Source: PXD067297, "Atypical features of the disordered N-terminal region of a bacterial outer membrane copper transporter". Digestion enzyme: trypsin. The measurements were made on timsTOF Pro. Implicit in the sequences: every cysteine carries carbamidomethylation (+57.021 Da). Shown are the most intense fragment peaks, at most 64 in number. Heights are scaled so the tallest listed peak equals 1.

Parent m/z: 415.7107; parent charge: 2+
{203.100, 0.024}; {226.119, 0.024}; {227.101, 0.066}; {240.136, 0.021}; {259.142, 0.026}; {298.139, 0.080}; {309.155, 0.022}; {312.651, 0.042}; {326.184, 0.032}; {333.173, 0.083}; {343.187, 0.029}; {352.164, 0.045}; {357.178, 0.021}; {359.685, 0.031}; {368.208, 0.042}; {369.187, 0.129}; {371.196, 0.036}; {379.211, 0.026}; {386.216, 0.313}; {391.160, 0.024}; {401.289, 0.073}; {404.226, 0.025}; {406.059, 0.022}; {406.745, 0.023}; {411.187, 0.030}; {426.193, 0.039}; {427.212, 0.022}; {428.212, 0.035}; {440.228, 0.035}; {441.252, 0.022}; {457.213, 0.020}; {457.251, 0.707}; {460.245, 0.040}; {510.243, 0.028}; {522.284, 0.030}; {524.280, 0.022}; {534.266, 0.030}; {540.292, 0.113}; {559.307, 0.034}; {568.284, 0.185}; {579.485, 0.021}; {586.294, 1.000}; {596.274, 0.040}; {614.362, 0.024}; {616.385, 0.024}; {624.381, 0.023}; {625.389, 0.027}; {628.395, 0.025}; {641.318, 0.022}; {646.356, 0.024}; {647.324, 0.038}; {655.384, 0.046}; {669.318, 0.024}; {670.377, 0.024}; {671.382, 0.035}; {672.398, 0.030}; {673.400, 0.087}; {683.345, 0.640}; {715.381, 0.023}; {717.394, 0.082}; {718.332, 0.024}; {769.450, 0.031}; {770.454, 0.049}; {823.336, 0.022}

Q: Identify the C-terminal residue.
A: Arginine (R).

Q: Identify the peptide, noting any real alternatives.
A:
  FPEAPNR - confident, 99%

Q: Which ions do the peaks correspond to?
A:
ion	m/z
PE internal	227.101
PEA internal	298.139
y6-H2O²⁺	333.173
y3-NH3	369.187
y3	386.216
y4-NH3	440.228
y4	457.251
y5-H2O	568.284
y5	586.294
y6	683.345

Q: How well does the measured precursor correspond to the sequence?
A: The m/z should be 415.7114 in theory, so the error is -1.7 ppm.

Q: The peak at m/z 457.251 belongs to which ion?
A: m/z 457.251 = y4; the last 4 residues (APNR), charge 1+.

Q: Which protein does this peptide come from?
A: Membrane alanine aminopeptidase (CCNA_01202, A0A0H3C5Y0), residues 773 to 779.

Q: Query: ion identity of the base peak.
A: m/z 586.294: y5, the last 5 residues (EAPNR), charge 1+.